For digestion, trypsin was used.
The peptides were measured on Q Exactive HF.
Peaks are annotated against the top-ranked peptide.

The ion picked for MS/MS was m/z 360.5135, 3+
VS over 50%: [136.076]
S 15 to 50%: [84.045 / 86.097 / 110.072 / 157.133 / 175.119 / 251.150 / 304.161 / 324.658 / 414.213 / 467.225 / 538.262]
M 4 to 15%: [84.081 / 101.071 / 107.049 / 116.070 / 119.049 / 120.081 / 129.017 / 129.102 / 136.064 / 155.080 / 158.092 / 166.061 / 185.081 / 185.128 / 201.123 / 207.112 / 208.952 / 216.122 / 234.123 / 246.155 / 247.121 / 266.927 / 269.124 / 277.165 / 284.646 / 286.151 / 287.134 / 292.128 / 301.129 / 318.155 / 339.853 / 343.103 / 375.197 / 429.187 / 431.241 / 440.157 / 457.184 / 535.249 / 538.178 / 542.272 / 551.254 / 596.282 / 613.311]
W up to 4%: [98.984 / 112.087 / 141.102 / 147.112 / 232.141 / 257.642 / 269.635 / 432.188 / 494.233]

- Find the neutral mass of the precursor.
  Take the m/z, subtract 1.00728, multiply what remains by 3, and you get 1078.519 Da.

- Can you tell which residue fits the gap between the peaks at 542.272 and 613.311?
  Difference 71.039, in line with alanine (A) (residue mass 71.037).

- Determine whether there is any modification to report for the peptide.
  Nope.

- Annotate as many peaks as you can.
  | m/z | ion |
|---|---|
| 175.119 | y1 +R |
| 304.161 | y2 +E |
| 467.225 | y3 +Y |
| 538.262 | y4 +A |
| 269.635 | y4++ |
| 251.150 | b2 +IH |
| 414.213 | b3 +Y |
| 542.272 | b4 +Q |
| 613.311 | b5 +A |
| 158.092 | y1-NH3 |
| 286.151 | y2-H2O |
| 287.134 | y2-NH3 |
| 324.658 | y5-H2O++ |
| 596.282 | b5-NH3 |
| 292.128 | YQ internal |
| 301.129 | HY internal |
| 429.187 | HYQ internal |
| 84.045 | imm. E-H2O |
| 86.097 | imm. L/I |
| 101.071 | imm. Q |
| 110.072 | imm. H |
| 112.087 | imm. R-NH3 |
| 136.076 | imm. Y |

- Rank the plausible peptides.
  IHYQAYER
ID confidence: 99%